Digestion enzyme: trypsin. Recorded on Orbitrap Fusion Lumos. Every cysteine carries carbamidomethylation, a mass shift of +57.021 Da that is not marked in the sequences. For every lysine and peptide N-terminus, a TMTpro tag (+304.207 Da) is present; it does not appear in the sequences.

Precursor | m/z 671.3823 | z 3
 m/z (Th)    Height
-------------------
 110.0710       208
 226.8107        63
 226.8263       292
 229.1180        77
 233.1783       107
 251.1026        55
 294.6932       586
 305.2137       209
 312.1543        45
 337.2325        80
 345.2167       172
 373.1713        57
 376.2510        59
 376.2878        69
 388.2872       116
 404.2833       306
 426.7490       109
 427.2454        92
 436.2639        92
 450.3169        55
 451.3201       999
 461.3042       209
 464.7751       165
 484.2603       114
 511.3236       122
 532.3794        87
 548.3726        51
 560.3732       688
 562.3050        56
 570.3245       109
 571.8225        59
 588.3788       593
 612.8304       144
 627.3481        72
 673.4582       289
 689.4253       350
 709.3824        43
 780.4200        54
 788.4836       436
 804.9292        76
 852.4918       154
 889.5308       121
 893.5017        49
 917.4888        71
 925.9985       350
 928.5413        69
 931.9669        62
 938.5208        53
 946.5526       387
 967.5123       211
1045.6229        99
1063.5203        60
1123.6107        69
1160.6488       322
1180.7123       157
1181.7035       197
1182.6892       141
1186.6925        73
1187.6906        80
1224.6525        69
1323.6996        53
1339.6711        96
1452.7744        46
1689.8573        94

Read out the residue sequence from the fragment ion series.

The 3+ precursor ion, m/z 671.3823, has neutral mass 2011.125 Da.

Stepping through the y ions from the C-terminus, beginning from water plus a proton (19.018):
y1 451.3201: +432.3023 = K(+304.21)
y2 588.3788: +137.0587 = H
y3 689.4253: +101.0465 = T
y4 852.4918: +163.0665 = Y
y5 967.5123: +115.0205 = D
y? 1123.6107: +156.0984 = a gap (could be R, or G + V, in either order)
y? 1224.6525: +101.0418 = T
y? 1339.6711: +115.0186 = D
y? 1452.7744: +113.1033 = L/I
Subtracting the last y ion from MH+: 559.36 = a gap (could be R + V, after taking off the terminal +304.21, in either order)

b series, reading in from the N-terminus, initial value a proton (1.007):
b1 404.2833: +403.2760 = V with the terminal +304.21
b2 461.3042: +57.0209 = G
b3 560.3732: +99.0690 = V
b4 673.4582: +113.0850 = L/I
b5 788.4836: +115.0254 = D
b6 889.5308: +101.0472 = T
b7 946.5526: +57.0218 = G
b8 1045.6229: +99.0703 = V
b9 1160.6488: +115.0259 = D
b10 1323.6996: +163.0508 = Y
The whole peptide (MH+ - H2O) lies 670.42 above the last b ion, matching a gap that this step does not resolve

Match: VGVIDTGVDYTHK, calculated mass 2011.124 Da. The mass differences alone cannot distinguish L from I.

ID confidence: 0.99
Fragment ions:
451.3201  y1
588.3788  y2
294.6932  y2++
689.4253  y3
345.2167  y3++
852.4918  y4
426.7490  y4++
967.5123  y5
484.2603  y5++
1123.6107  y7
562.3050  y7++
1224.6525  y8
612.8304  y8++
1339.6711  y9
1452.7744  y10
804.9292  y12++
404.2833  b1
461.3042  b2
560.3732  b3
673.4582  b4
788.4836  b5
889.5308  b6
946.5526  b7
1045.6229  b8
1160.6488  b9
1323.6996  b10
928.5413  b7-H2O
376.2878  a1
532.3794  a3
229.1180  int(ID)
373.1713  int(DTGV)
110.0710  immonium H
305.2137  whole tag